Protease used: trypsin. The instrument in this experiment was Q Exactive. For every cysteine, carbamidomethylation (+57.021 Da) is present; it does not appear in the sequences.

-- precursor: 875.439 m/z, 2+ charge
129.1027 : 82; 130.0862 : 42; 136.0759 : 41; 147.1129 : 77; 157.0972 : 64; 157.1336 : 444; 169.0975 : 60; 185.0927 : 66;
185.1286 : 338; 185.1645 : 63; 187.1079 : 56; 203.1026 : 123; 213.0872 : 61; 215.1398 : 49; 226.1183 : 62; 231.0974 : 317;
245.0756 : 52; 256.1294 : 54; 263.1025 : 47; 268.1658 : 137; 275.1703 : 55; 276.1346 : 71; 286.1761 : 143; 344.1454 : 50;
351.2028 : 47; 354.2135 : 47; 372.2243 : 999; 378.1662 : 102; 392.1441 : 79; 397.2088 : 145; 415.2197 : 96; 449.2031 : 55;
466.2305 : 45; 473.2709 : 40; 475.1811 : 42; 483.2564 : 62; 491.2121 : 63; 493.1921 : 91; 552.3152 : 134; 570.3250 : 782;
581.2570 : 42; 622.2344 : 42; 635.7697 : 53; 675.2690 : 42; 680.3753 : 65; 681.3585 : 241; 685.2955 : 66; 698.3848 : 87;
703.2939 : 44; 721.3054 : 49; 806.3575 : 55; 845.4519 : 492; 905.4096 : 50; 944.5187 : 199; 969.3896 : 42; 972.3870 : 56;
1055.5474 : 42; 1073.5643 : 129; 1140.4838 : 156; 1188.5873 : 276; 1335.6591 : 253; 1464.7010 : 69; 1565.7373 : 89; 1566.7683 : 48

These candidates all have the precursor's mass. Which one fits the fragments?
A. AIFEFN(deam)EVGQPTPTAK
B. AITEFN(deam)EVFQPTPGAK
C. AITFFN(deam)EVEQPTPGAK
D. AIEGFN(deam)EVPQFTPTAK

B

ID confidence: 99%
Peak labels:
y1-H2O 129.1027
y1-NH3 130.0862
y1 147.1129
a2 157.1336
b2 185.1286
int(TE-CO) 203.1026
int(TE-H2O) 213.0872
int(IT) 215.1398
int(QP) 226.1183
int(TE) 231.0974
int(N(deam)E) 245.0756
int(TPG) 256.1294
int(FN(deam)) 263.1025
b3-H2O 268.1658
y3 275.1703
int(FQ) 276.1346
b3 286.1761
int(N(deam)EV) 344.1454
y4-H2O 354.2135
y4 372.2243
int(TEF) 378.1662
int(EFN(deam)) 392.1441
b4-H2O 397.2088
b4 415.2197
y5 473.2709
int(FN(deam)EV) 491.2121
int(TEFN(deam)) 493.1921
y6-H2O 552.3152
y6 570.3250
y7-H2O 680.3753
y7-NH3 681.3585
y7 698.3848
b7 806.3575
y8 845.4519
y9 944.5187
y10-H2O 1055.5474
y10 1073.5643
y11 1188.5873
y12 1335.6591
y13 1464.7010
y14 1565.7373